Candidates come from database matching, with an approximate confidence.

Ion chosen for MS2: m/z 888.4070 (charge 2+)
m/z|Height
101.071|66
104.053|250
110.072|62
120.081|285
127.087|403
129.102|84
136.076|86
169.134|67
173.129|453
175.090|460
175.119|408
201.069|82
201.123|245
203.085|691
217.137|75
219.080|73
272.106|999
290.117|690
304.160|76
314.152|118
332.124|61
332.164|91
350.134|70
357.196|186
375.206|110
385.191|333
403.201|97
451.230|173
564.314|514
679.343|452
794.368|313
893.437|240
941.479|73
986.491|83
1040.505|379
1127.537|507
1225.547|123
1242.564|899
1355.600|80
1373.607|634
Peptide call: AMSIMN[Deamidated]SFVN[Deamidated]DIFER (prob. 99%)
PTMs: deamidation on N6 and deamidation on N10; Molecular formula: C77H118N18O26S2; Precursor mass error: +5.0 ppm; Bond coverage: 13 of 14; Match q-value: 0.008; Source protein: Histone H2B (His2B, P02283); Location: 56-70; Species: Drosophila melanogaster; Order not shown by the fragments: A1-M2
Matched peaks: Imm-M (104.053) | Imm-F (120.081) | internal SI-CO (173.129) | a2 (175.090) | y1 (175.119) | internal MS-H2O (201.069) | internal SI (201.123) | b2 (203.085) | internal MS (219.080) | b3-H2O (272.106) | b3 (290.117) | y2 (304.160) | internal MSI-H2O (314.152) | internal N[Deamidated]SF-H2O (332.124) | internal MSI (332.164) | internal N[Deamidated]SF (350.134) | a4 (375.206) | b4-H2O (385.191) | b4 (403.201) | y3 (451.230) | y4 (564.314) | y5 (679.343) | y6 (794.368) | y7 (893.437) | y8 (1040.505) | y9 (1127.537) | y10-NH3 (1225.547) | y10 (1242.564) | y11-H2O (1355.600) | y11 (1373.607)

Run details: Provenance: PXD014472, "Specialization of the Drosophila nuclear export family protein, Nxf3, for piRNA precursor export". The sample under study is from Drosophila melanogaster. Sample details: strain: w1118; material: ovary; genotype: wild type (control); time: 3-5 days old; treatment: Nxf3 immunoprecipitation; extract: anti-Nxf3 immunoprecipitate, on-bead trypsin digest. Digested with trypsin. Spectra from Q Exactive HF, fragmentation method HCD.